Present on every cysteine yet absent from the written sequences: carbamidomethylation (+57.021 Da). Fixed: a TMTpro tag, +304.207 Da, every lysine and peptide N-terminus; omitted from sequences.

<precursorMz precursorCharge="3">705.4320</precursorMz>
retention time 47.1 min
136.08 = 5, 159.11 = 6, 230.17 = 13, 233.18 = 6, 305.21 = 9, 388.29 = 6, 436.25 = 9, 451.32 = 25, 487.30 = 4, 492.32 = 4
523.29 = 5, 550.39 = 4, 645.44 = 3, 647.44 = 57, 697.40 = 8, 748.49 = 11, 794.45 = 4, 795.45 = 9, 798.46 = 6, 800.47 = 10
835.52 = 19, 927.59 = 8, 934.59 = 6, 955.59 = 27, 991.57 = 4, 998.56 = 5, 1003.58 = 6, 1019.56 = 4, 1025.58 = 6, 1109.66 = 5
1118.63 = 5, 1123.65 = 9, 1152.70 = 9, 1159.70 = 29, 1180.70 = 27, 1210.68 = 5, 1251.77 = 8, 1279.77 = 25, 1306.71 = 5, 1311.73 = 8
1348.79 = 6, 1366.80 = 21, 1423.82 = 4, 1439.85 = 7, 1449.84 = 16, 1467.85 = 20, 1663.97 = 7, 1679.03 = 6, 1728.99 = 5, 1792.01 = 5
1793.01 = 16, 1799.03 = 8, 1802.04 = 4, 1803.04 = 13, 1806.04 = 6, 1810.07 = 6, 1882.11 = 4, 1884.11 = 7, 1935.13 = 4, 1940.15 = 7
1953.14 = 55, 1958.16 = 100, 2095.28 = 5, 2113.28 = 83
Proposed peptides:
  MSKPGAVSTPVK - confident, 99%
Elemental formula: C76[13C]21H167N17[15N]6O25S
Calculated monoisotopic mass: 2113.2751 Da
Intensity explained: 44%
Source protein: Tight junction protein ZO-1 (Tjp1, A0A0G2K2P5)
Order taken from the database: P4-G5
Annotated peaks:
136.08 = 5 unknown, 159.11 = 6 unknown, 230.17 = 13 unknown, 233.18 = 6 unknown, 305.21 = 9 cleaved tag, 388.29 = 6 unknown, 436.25 = 9 b1, 451.32 = 25 y1, 487.30 = 4 unknown, 492.32 = 4 unknown
523.29 = 5 b2, 550.39 = 4 y2, 645.44 = 3 unknown, 647.44 = 57 y3, 697.40 = 8 unknown, 748.49 = 11 y4, 794.45 = 4 unknown, 795.45 = 9 unknown, 798.46 = 6 unknown, 800.47 = 10 unknown
835.52 = 19 y5, 927.59 = 8 a3, 934.59 = 6 y6, 955.59 = 27 b3, 991.57 = 4 unknown, 998.56 = 5 unknown, 1003.58 = 6 unknown, 1019.56 = 4 unknown, 1025.58 = 6 unknown, 1109.66 = 5 b5
1118.63 = 5 unknown, 1123.65 = 9 unknown, 1152.70 = 9 a6, 1159.70 = 29 y9, 1180.70 = 27 b6, 1210.68 = 5 unknown, 1251.77 = 8 a7, 1279.77 = 25 b7, 1306.71 = 5 unknown, 1311.73 = 8 unknown
1348.79 = 6 b8-H2O, 1366.80 = 21 b8, 1423.82 = 4 unknown, 1439.85 = 7 a9, 1449.84 = 16 b9-H2O, 1467.85 = 20 b9, 1663.97 = 7 b11, 1679.03 = 6 y11, 1728.99 = 5 unknown, 1792.01 = 5 unknown
1793.01 = 16 unknown, 1799.03 = 8 unknown, 1802.04 = 4 unknown, 1803.04 = 13 unknown, 1806.04 = 6 unknown, 1810.07 = 6 unknown, 1882.11 = 4 unknown, 1884.11 = 7 unknown, 1935.13 = 4 unknown, 1940.15 = 7 unknown
1953.14 = 55 unknown, 1958.16 = 100 unknown, 2095.28 = 5 unknown, 2113.28 = 83 unknown

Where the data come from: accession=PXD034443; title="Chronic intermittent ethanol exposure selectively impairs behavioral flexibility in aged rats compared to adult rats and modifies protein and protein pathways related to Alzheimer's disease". The sample was taken from Rattus norvegicus. Experimental condition: material: hippocampus; time: young adult (8 weeks old at start); tmt mix: ethanol gavage and water gavage rats; fraction: 20. Digested with trypsin. Mass spectrometer: Q Exactive HF.